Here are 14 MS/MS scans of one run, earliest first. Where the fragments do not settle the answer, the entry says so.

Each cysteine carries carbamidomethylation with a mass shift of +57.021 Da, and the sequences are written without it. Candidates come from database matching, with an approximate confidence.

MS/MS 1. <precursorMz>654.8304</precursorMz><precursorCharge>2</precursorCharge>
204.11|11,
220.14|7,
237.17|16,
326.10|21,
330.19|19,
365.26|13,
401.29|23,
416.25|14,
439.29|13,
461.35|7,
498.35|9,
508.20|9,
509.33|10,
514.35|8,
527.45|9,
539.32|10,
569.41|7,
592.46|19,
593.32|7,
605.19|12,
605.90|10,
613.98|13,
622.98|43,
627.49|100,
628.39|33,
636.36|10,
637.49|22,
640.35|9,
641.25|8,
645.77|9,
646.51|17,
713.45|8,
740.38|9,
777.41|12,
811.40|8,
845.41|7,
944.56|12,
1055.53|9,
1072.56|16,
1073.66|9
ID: VHQVTNVDGPDK
Match confidence: fairly high
Modified residues: none
Cleavages seen: 4 of 11
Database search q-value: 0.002
Peak labels: 220.14 b2-NH3, 237.17 b2, 365.26 b3, 416.25 y4, 645.77 parent-H2O(2+), 845.41 y8, 944.56 y9, 1055.53 y10-NH3, 1072.56 y10, 1073.66 y10 iso1

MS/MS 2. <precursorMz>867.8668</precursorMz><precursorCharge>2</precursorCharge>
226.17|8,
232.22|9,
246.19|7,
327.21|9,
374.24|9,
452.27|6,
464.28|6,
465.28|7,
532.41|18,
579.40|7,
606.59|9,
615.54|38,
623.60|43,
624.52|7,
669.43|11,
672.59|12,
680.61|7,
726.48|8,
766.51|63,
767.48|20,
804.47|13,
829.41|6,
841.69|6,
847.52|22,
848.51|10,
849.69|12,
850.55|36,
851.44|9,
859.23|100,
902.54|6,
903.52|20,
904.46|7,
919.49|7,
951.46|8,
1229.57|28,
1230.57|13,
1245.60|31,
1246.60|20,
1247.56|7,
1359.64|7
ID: GSVM(ox)N(deam)PNDHPHGGGEGR
Match confidence: low
Lower-ranked matches: GSVM(ox)NPN(deam)DHPHGGGEGR (very low)
Peak labels for the first candidate: 226.17 b3-H2O, 232.22 y2, 374.24 b4-NH3, 452.27 y9(2+), 532.41 y6, 606.59 y12-H2O(2+), 615.54 y12(2+), 669.43 y7, 766.51 y8, 767.48 y8 iso1, 804.47 a8, 859.23 parent-H2O(2+), 903.52 y9, 904.46 y9 iso1, 951.46 b9-H2O, 1229.57 y12, 1230.57 y12 iso1

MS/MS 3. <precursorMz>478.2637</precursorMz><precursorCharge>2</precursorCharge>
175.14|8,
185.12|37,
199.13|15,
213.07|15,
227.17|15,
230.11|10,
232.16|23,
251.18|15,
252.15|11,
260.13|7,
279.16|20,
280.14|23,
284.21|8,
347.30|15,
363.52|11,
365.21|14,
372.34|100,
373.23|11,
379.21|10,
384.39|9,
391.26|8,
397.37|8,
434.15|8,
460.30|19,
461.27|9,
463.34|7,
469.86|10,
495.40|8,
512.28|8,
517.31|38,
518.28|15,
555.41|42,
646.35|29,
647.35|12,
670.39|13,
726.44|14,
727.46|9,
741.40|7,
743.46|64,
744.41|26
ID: VIPEGLN(deam)GR
Match confidence: high
Modified residues: deamidation on N7
Cleavages seen: 7 of 8
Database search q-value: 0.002
Peak labels: 175.14 y1, 185.12 a2, 213.07 b2, 232.16 y2, 347.30 y3, 372.34 y7(2+), 460.30 y4, 517.31 y5, 518.28 y5 iso1, 646.35 y6, 647.35 y6 iso1, 743.46 y7, 744.41 y7 iso1

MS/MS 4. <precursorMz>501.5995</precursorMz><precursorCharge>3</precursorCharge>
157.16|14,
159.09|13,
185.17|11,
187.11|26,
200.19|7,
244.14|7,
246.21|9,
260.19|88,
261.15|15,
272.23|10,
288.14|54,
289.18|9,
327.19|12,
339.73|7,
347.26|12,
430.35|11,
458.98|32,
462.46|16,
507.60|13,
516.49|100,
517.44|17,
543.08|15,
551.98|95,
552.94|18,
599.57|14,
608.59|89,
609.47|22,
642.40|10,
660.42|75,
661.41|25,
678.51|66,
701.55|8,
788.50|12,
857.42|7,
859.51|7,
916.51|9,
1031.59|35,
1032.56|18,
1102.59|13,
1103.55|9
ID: TWLAN(deam)GAKPTDTVK
Match confidence: high
Modified residues: deamidation on N5
Cleavages seen: 10 of 13
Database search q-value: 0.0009
Peak labels: 159.09 imm(W), 246.21 y2, 260.19 a2, 288.14 b2, 347.26 y3, 430.35 y8(2+), 458.98 y9(2+), 516.49 y10(2+), 551.98 y11(2+), 599.57 y12-H2O(2+), 608.59 y12(2+), 642.40 y6-H2O, 660.42 y6, 661.41 y6 iso1, 701.55 y13(2+), 788.50 y7, 859.51 y8, 916.51 y9, 1031.59 y10, 1032.56 y10 iso1, 1102.59 y11, 1103.55 y11 iso1

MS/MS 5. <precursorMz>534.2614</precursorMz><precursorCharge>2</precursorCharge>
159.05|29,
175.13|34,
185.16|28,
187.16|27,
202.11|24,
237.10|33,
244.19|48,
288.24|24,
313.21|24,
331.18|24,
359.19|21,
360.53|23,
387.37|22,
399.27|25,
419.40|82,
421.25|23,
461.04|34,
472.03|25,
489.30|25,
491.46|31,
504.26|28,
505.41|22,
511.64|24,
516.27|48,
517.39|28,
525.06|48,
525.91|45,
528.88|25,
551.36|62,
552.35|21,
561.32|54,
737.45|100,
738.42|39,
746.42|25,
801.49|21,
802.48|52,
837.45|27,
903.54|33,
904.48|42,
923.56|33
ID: SGGEWGAYLK
Match confidence: medium
Peak labels: 159.05 imm(W), 202.11 b3, 313.21 b4-H2O, 331.18 b4, 489.30 a5, 525.06 parent-H2O(2+), 551.36 y5, 552.35 y5 iso1, 737.45 y6, 738.42 y6 iso1, 903.54 b9-H2O, 923.56 y8

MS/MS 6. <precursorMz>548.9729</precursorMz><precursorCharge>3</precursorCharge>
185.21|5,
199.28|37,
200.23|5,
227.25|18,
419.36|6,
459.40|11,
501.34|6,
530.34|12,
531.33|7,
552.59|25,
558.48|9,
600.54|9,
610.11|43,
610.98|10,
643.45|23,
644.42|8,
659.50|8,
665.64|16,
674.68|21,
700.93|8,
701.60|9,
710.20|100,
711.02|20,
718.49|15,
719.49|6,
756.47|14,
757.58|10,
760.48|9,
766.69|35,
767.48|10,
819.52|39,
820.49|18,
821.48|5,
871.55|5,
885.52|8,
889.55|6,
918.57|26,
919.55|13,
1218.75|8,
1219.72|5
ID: ILAEN(deam)GKVTGIELMR
Match confidence: fairly high
Modified residues: deamidation on N5
Cleavages seen: 9 of 14
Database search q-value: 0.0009
Peak labels: 199.28 a2, 227.25 b2, 419.36 y3, 530.34 y4-H2O, 552.59 y10(2+), 610.11 y11(2+), 643.45 y5-H2O, 644.42 y5-H2O iso1, 665.64 y12-H2O(2+), 674.68 y12(2+), 700.93 y13-H2O(2+), 710.20 y13(2+), 718.49 y6, 719.49 y6 iso1, 766.69 y14(2+), 819.52 y7, 820.49 y7 iso1, 918.57 y8, 919.55 y8 iso1, 1218.75 y11, 1219.72 y11 iso1

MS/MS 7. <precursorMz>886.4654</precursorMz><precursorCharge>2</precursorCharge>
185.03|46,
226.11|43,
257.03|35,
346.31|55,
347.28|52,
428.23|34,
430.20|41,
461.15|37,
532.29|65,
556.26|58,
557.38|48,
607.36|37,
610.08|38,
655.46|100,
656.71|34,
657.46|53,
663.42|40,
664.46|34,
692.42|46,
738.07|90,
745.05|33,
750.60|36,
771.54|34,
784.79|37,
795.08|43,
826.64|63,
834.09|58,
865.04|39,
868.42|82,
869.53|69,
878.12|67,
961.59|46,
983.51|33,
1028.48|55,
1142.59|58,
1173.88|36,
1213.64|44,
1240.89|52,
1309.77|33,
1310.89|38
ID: unknown

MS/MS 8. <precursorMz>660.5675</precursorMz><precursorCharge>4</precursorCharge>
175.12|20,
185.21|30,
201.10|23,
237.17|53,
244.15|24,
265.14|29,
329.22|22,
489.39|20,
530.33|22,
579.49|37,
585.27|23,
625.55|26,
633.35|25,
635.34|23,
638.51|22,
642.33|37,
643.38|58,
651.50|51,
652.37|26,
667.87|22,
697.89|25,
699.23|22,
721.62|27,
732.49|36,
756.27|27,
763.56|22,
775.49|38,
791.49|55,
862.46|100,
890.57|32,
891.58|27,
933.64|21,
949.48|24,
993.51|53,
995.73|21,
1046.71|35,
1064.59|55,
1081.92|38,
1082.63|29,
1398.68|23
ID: TYVIATDTTFKPFEYEN(deam)EKGER
Match confidence: low
Peak labels: 175.12 y1, 237.17 a2, 265.14 b2, 489.39 y4, 530.33 b5-H2O, 651.50 y10(2+), 862.46 y7, 995.73 y16(2+), 1046.71 y17(2+), 1081.92 y18(2+), 1398.68 y11

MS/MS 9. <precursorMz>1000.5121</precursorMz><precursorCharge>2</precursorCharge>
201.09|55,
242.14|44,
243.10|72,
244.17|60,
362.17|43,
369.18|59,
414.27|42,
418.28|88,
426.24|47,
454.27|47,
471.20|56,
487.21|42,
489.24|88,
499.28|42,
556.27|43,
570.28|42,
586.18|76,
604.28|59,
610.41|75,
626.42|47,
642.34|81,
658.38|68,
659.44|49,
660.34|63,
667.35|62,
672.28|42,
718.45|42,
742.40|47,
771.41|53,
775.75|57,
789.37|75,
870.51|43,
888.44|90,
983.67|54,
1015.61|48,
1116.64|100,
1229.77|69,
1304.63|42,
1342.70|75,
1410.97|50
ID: AEGEAEAIITVQEAVAN(deam)GVK
Match confidence: medium
Peak labels: 201.09 b2, 369.18 b4-H2O, 418.28 y4, 489.24 y5, 658.38 b7, 659.44 y7, 771.41 b8, 1015.61 y10, 1116.64 y11, 1229.77 y12, 1342.70 y13

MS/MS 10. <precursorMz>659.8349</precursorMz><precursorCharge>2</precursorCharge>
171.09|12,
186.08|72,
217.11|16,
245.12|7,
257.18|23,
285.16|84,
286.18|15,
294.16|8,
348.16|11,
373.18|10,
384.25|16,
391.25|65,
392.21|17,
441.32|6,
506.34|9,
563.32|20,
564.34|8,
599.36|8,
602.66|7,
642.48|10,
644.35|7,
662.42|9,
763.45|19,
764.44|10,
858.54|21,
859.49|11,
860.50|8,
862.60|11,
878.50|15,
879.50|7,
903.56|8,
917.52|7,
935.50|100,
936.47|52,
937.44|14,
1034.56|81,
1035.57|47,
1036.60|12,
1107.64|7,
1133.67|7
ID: (carb)-AAVVGDTVGDPFK
Match confidence: fairly high
Modified residues: carbamylation on the N-terminus
Cleavages seen: 10 of 12
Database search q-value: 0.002
Peak labels: 186.08 b2, 257.18 a3, 285.16 b3, 294.16 y2, 373.18 y3-H2O or y7-H2O(2+), 384.25 b4, 391.25 y3, 392.21 y3 iso1, 441.32 b5, 506.34 y4, 563.32 y5, 564.34 y5 iso1, 644.35 y6-H2O, 662.42 y6, 763.45 y7, 764.44 y7 iso1, 878.50 y8, 879.50 y8 iso1, 917.52 y9-H2O, 935.50 y9, 936.47 y9 iso1, 1034.56 y10, 1035.57 y10 iso1, 1133.67 y11

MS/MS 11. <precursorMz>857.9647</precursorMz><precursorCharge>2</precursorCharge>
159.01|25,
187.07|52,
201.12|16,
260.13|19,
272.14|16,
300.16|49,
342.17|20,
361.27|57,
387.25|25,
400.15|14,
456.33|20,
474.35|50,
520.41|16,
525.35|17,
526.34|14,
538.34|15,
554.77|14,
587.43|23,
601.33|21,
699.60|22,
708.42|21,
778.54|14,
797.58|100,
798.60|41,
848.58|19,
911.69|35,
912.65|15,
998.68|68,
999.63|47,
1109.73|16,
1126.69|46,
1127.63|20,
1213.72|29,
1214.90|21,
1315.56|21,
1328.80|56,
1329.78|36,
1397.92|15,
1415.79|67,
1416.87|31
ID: DALSN(deam)SQSNPLLLTLK
Match confidence: medium
Lower-ranked matches: DALSNSQSN(deam)PLLLTLK (very low); DALSNSQ(deam)SNPLLLTLK (very low)
Peak labels for the first candidate: 159.01 a2, 187.07 b2, 260.13 y2, 272.14 a3, 300.16 b3, 361.27 y3, 387.25 b4, 456.33 y4-H2O or y8(2+), 474.35 y4, 587.43 y5, 699.60 y13-H2O(2+), 708.42 y13(2+), 797.58 y7, 798.60 y7 iso1, 911.69 y8, 912.65 y8 iso1, 998.68 y9, 999.63 y9 iso1, 1109.73 y10-NH3, 1126.69 y10, 1127.63 y10 iso1, 1213.72 y11, 1214.90 y11 iso1, 1328.80 y12, 1329.78 y12 iso1, 1415.79 y13, 1416.87 y13 iso1

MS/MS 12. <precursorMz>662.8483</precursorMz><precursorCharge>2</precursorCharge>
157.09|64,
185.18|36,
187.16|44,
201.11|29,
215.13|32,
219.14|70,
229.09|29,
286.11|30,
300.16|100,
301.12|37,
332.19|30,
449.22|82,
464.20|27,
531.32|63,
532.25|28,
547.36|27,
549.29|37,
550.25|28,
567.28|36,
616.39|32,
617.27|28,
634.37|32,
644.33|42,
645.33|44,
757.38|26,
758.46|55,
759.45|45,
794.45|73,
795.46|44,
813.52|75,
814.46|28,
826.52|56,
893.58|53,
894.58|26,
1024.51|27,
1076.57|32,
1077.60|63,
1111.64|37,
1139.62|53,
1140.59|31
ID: ALDMVNLSSFVK picked at isotope +1
Match confidence: medium
Lower-ranked matches: ALDMVN(deam)LSSFVK (very low)
Peak labels for the first candidate: 157.09 a2, 185.18 b2, 229.09 y2-NH3, 300.16 b3, 332.19 y6-H2O(2+) or y6-NH3(2+), 567.28 y5, 644.33 b6, 757.38 b7, 794.45 y7, 795.46 y7 iso1, 893.58 y8, 894.58 y8 iso1, 1024.51 y9, 1139.62 y10, 1140.59 y10 iso1

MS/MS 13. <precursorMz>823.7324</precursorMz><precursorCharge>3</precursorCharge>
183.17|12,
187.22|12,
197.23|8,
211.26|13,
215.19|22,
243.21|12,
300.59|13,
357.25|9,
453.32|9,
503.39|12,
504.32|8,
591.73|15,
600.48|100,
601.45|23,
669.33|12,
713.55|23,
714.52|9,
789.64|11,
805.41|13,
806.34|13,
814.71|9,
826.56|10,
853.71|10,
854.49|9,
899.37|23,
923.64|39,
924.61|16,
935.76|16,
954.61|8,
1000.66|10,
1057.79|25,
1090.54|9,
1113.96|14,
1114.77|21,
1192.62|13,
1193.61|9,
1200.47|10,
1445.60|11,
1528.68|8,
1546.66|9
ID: ELLDEYEFPGDDTPIIPGSALR with a sodium ion in place of a proton (+21.982 Da); the site is not settled
Match confidence: fairly high
Peak labels: 215.19 a2, 243.21 b2, 357.25 y7(2+), 453.32 b4-H2O, 503.39 y5, 600.48 y6, 601.45 y6 iso1, 713.55 y7, 714.52 y7 iso1, 789.64 y15(2+), 826.56 y8, 923.64 y9, 924.61 y9 iso1, 935.76 y17(2+) or b16(2+), 1057.79 y19(2+), 1113.96 y20(2+), 1445.60 b12, 1528.68 b13-H2O, 1546.66 b13

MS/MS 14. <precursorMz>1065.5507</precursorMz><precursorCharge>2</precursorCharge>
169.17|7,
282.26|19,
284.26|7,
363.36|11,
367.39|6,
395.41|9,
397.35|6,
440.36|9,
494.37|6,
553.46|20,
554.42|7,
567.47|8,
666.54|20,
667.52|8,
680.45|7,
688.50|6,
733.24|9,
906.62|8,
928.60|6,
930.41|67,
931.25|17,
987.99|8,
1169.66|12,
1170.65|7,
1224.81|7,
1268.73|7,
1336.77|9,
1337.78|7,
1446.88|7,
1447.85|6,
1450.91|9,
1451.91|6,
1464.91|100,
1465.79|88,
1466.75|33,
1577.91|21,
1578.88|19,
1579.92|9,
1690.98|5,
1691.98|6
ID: GVDPALLPVVGIAPEWMSEK with a sodium ion in place of a proton (+21.982 Da); the site is not settled
Match confidence: fairly high
Peak labels: 363.36 y3, 440.36 b5, 494.37 y4, 553.46 b6, 554.42 b6 iso1, 666.54 b7, 667.52 b7 iso1, 680.45 y5, 733.24 y13(2+), 928.60 y7, 930.41 y17(2+), 1169.66 y10, 1170.65 y10 iso1, 1268.73 y11, 1446.88 y13-H2O, 1450.91 b15, 1451.91 b15 iso1, 1464.91 y13, 1465.79 y13 iso1, 1577.91 y14, 1578.88 y14 iso1, 1690.98 y15, 1691.98 y15 iso1

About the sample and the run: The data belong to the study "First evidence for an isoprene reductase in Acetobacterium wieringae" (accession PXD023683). Sample details: organism: enrichment culture (Acetobacterium wieringae and Comamonas sp.); material: cells; medium: H2/bicarbonate minimal medium; treatment: isoprene; time: 10 days. Protease used: trypsin. MS2 spectra: HCD, acquired on Orbitrap Fusion Lumos. MS2 resolution: low (0.5 m/z tolerance).